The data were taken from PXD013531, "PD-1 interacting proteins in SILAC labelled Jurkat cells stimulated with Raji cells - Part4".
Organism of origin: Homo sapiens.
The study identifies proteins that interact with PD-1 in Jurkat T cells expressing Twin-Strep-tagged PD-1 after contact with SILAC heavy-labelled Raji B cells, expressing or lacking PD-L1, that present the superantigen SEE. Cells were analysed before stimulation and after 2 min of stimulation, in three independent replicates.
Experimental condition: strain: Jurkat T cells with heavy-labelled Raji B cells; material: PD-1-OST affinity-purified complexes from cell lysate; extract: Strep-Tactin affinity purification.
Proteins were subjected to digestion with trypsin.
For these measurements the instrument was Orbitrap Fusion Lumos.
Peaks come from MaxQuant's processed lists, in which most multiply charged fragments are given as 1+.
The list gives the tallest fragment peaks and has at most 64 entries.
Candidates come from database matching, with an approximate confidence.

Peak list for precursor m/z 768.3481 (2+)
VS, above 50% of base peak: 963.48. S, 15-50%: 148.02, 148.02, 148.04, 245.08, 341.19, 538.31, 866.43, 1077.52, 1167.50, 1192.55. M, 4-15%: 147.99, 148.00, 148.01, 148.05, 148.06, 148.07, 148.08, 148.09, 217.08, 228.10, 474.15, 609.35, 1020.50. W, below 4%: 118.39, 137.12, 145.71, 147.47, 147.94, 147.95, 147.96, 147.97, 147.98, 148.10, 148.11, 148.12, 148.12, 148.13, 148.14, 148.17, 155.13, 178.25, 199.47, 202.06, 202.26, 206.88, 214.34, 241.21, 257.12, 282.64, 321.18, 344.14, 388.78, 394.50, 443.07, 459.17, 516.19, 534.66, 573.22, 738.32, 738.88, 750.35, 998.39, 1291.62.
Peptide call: DEVDGGPPC(cam)APGGTAK(+8)
Estimated probability: 99%
Precursor mass error: +0.2 ppm; Matched intensity: 56%; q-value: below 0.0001; From protein: Cell cycle control protein 50A (TMEM30A, Q9NV96); Location: 9-24; Taxon: Homo sapiens; Observed mass: 1534.682 Da; Order not shown by the fragments: D1-E2, P8-C9, P11-A15
Peak annotations: [(155.13, "y1"), (538.31, "y6"), (609.35, "y7"), (866.43, "y9"), (963.48, "y10"), (1020.50, "y11"), (1077.52, "y12"), (1192.55, "y13"), (1291.62, "y14"), (245.08, "b2"), (344.14, "b3"), (459.17, "b4"), (516.19, "b5"), (573.22, "b6"), (998.39, "b10"), (137.12, "y1-H2O"), (217.08, "a2")]